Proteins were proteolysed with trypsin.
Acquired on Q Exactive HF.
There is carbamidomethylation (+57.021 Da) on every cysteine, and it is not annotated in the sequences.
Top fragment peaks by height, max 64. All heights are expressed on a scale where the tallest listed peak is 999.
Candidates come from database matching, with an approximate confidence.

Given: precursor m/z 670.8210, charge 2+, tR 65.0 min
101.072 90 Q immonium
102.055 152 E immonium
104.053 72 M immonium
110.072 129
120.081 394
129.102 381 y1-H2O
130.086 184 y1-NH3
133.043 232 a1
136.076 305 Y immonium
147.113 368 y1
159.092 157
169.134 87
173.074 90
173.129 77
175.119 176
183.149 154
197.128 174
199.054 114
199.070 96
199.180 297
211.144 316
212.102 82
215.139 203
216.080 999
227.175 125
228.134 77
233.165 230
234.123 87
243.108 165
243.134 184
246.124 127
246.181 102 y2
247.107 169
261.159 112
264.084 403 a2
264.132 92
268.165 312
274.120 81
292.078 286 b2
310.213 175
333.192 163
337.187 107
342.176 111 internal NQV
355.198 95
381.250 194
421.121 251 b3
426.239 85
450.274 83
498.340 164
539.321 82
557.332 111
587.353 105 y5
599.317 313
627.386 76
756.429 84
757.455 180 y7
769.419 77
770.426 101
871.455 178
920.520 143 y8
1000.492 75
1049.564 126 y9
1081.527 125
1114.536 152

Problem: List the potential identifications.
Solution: CMEYGINQVVK
Match confidence: 99%

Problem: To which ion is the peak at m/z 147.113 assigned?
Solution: The peak at m/z 147.113 is assigned to y1, which represents the last residue (K), charge 1+.

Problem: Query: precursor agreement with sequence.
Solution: Error +0.7 ppm vs. calculated m/z 670.8205.

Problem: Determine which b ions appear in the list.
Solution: b2 and b3.